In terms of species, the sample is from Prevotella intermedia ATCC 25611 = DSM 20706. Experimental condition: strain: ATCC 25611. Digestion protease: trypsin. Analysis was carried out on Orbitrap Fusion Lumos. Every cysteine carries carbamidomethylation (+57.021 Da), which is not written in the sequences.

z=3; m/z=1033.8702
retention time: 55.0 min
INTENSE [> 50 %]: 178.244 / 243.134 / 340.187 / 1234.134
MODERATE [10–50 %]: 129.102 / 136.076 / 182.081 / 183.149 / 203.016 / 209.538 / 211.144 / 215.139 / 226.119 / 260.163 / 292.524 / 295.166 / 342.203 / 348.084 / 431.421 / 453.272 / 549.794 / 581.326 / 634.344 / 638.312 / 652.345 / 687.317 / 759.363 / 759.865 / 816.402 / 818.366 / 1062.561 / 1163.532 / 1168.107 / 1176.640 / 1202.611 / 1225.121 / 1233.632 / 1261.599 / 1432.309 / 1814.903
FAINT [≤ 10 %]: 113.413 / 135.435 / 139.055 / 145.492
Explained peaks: 182.08 -> y1; 295.17 -> y2; 634.34 -> y5; 243.13 -> b2; 342.20 -> b3; 687.32 -> b6; 818.37 -> b7; 1261.60 -> b11; 759.36 -> b13++; 1233.63 -> b22++; 1168.11 -> b21-NH3++; 1225.12 -> b22-NH3++; 215.14 -> a2; 183.15 -> PL-CO internal; 211.14 -> PL internal; 226.12 -> PQ internal; 340.19 -> PLE internal; 453.27 -> PLEL internal; 638.31 -> PSNPLE internal; 136.08 -> imm Y; 759.87 -> b13++ isotope; 1234.13 -> b22++ isotope
Proposed peptide: IEVSEEMKSEVQQLLAKPQPSNPLELY
Probability correct: 0.90
Mods: none
Formula: C137H223N33O46S
Monoisotopic mass: 3098.5846 Da
Precursor error: +1.4 ppm
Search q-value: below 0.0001
Neutral mass: 3098.589 Da